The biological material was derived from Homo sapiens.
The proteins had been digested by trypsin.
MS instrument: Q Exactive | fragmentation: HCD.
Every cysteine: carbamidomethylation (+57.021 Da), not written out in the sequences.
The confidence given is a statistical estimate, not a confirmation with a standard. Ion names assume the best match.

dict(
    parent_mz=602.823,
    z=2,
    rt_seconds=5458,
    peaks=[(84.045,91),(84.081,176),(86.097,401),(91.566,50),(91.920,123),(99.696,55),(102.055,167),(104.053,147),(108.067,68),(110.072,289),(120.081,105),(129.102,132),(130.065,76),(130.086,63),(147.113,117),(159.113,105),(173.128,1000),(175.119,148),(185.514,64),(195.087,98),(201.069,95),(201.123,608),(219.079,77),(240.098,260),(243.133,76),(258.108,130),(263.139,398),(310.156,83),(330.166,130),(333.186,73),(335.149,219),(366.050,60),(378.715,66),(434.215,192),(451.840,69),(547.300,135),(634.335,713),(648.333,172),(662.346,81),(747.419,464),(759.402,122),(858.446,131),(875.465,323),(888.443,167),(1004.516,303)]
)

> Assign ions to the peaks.
imm. E-H2O at 84.045 | imm. L/I at 86.097 | imm. E at 102.055 | a2 at 173.128 | y1 at 175.119 | b2 at 201.123 | int. EQ-H2O at 240.098 | int. LE at 243.133 | int. EQ at 258.108 | b3 at 330.166 | y2 at 335.149 | y3 at 434.215 | y4 at 547.300 | y5 at 634.335 | y6 at 747.419 | y7-NH3 at 858.446 | y7 at 875.465 | y8 at 1004.516

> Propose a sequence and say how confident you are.
SLEQLSLVCR (almost certain, 99%)

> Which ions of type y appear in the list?
y1, y2, y3, y4, y5, y6, y7 and y8.